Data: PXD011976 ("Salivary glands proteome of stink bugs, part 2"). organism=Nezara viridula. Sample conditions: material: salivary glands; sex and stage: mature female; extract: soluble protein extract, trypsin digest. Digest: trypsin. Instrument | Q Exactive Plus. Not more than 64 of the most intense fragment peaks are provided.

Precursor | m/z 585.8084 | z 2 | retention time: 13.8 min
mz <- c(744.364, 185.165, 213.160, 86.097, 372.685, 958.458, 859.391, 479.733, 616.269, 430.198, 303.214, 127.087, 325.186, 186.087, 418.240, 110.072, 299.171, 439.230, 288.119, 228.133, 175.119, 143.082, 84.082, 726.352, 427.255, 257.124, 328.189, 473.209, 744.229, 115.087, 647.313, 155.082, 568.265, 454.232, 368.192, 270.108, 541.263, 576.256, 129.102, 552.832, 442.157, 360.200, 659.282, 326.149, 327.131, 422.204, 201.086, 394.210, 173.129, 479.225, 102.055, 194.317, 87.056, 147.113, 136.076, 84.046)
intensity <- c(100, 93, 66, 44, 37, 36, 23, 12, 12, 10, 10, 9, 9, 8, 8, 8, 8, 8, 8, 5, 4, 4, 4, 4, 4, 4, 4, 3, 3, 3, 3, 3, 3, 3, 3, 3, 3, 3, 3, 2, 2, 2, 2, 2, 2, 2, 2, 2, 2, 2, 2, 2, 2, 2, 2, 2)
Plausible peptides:
1. VIVDPNDDRK: 99%
Calculated mass: 1169.6041 Da
Error: -1.5 ppm
Backbone bonds with an ion: 7 of 9
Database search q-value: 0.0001
Order taken from the database: V1-I2, N6-D7
Identified fragments: 84.082: imm K-NH3; 86.097: imm L/I; 87.056: imm N; 129.102: y1-H2O; 147.113: y1; 185.165: a2; 213.160: b2; 303.214: y2; 327.131: internal-DPN; 328.189: internal-IVD; 372.685: y6++; 418.240: y3; 427.255: b4; 430.198: y7++; 442.157: internal-DPND; 479.733: y8++; 647.313: y5; 726.352: y6-H2O; 744.364: y6; 859.391: y7; 958.458: y8